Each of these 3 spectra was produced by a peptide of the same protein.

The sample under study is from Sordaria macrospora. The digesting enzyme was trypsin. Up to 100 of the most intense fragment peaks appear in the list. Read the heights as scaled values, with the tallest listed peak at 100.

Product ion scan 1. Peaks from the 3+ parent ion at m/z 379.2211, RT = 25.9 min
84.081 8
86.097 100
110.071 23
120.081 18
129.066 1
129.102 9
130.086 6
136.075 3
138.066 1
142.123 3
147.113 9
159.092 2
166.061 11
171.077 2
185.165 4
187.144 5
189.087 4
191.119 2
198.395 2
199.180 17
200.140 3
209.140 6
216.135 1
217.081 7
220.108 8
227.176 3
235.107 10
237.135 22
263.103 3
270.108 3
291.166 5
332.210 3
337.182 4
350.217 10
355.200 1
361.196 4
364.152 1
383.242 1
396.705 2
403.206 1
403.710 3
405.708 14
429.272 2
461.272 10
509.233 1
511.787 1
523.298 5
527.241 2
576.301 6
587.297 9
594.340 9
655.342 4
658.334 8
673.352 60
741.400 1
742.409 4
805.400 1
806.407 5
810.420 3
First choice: LLVHPDGLGSK
How sure: 0.99
Other candidates: nothing close
Peak annotations:
  147.113 y1
  291.166 y3
  461.272 y5
  576.301 y6
  673.352 y7
  337.182 y7²⁺
  810.420 y8
  405.708 y8²⁺
  511.787 y10²⁺
  227.176 b2
  129.102 y1-H2O
  130.086 y1-NH3
  216.135 y2-H2O
  655.342 y7-H2O
  396.705 y8-H2O²⁺
  199.180 a2
  209.140 int. VH-CO
  237.135 int. VH
  270.108 int. PDG
  350.217 int. LVH
  84.081 imm(K-NH3)
  86.097 imm(L/I)
  110.071 imm(H)

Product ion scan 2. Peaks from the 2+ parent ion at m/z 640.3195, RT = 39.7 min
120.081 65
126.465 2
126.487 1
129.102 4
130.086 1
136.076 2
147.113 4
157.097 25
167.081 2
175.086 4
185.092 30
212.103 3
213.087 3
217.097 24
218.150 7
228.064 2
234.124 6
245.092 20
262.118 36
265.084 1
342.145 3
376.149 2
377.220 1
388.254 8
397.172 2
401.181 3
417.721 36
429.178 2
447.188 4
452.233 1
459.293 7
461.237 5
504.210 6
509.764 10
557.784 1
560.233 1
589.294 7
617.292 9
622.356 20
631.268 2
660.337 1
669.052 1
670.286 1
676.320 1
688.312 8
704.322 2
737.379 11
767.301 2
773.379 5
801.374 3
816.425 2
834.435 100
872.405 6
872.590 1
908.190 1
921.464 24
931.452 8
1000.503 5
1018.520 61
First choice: FNPSPDYAGIAK
How sure: 0.99
Other candidates: nothing close
Peak annotations:
  147.113 y1
  218.150 y2
  388.254 y4
  459.293 y5
  622.356 y6
  737.379 y7
  834.435 y8
  417.721 y8²⁺
  921.464 y9
  461.237 y9²⁺
  1018.520 y10
  509.764 y10²⁺
  262.118 b2
  129.102 y1-H2O
  130.086 y1-NH3
  816.425 y8-H2O
  452.233 y9-H2O²⁺
  1000.503 y10-H2O
  557.784 y11-H2O²⁺
  245.092 b2-NH3
  342.145 b3-NH3
  429.178 b4-NH3
  234.124 a2
  157.097 int. PS-CO
  167.081 int. PS-H2O
  185.092 int. PS
  212.103 int. NP
  213.087 int. PD
  376.149 int. PDY
  397.172 int. PSPD
  447.188 int. PDYA
  504.210 int. PDYAG
  560.233 int. PSPDY
  617.292 int. PDYAGI
  631.268 int. PSPDYA
  120.081 imm(F)
  136.076 imm(Y)

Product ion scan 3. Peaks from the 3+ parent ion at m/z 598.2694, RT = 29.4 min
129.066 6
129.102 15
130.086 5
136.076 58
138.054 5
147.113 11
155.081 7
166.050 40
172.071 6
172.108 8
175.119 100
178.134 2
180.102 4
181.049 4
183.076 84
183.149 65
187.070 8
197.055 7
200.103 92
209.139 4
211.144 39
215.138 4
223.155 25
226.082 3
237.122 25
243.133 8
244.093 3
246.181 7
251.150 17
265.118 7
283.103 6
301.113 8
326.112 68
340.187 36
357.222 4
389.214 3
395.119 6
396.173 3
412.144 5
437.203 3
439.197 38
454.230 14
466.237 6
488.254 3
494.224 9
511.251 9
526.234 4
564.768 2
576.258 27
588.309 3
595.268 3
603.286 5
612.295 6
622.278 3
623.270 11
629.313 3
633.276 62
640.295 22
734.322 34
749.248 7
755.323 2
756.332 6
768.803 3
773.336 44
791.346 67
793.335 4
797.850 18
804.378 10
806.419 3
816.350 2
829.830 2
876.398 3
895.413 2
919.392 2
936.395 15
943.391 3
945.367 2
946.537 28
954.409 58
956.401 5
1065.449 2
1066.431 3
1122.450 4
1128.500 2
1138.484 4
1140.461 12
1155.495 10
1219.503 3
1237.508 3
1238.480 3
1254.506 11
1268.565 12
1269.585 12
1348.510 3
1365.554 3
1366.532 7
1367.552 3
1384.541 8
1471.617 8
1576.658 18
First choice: AQPLENGEYGTGHLC(triox)R
How sure: 0.90
Other candidates: nothing close
Peak annotations:
  175.119 y1
  326.112 y2
  439.197 y3
  576.258 y4
  633.276 y5
  734.322 y6
  791.346 y7
  396.173 y7²⁺
  954.409 y8
  1254.506 y11
  200.103 b2
  773.336 y7-H2O
  936.395 y8-H2O
  1065.449 y9-H2O
  1066.431 y9-NH3
  1365.554 y12-H2O
  1366.532 y12-NH3
  1576.658 y14-NH3
  183.076 b2-NH3
  172.108 a2
  172.071 int. NG
  183.149 int. PL-CO
  187.070 int. GE
  211.144 int. PL
  215.138 int. LE-CO
  223.155 int. HL-CO
  226.082 int. EN-H2O
  243.133 int. LE
  244.093 int. EN
  251.150 int. HL
  283.103 int. ENG-H2O
  301.113 int. ENG
  340.187 int. PLE
  454.230 int. PLEN
  511.251 int. PLENG
  640.295 int. PLENGE
  136.076 imm(Y)

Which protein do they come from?
Pyruvate decarboxylase (SMACR_04539, A0A8S8ZR47).

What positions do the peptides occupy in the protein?
AQPLENGEYGTGHLCR (400-415), LLVHPDGLGSK (532-542), FNPSPDYAGIAK (552-563).

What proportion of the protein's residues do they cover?
Coverage 6% (39/608 residues).